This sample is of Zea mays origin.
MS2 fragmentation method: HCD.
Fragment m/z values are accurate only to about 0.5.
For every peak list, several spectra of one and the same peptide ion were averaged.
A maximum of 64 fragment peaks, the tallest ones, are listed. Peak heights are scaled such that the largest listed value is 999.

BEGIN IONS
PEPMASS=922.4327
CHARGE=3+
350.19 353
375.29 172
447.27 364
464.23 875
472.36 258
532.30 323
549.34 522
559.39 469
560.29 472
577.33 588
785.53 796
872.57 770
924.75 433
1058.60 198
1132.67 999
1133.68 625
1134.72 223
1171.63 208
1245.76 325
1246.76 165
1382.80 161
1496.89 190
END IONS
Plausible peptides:
1) SDM[Oxidation]NIPEDVHDNHILFSPESPLSR: 0.99
Chemical formula: C118H181N33O42S | Explained intensity: 86% | Backbone bonds with an ion: 13 of 23 | Order not shown by the fragments: S1-M3, P6-D8, V9-D11, L15-F16, P18-E19, L22-R24
What each peak is: 1132.67 is y10, 464.23 is b4, 785.53 is y7, 872.57 is y8, 1133.68 is y10 iso1, 577.33 is b5, 549.34 is a5, 560.29 is b5-NH3, 559.39 is y5, 924.75 is y16++, 350.19 is b3, 1245.76 is y11, 472.36 is y4, 1496.89 is y13, 375.29 is y3, 1246.76 is y11 iso1, 1382.80 is y12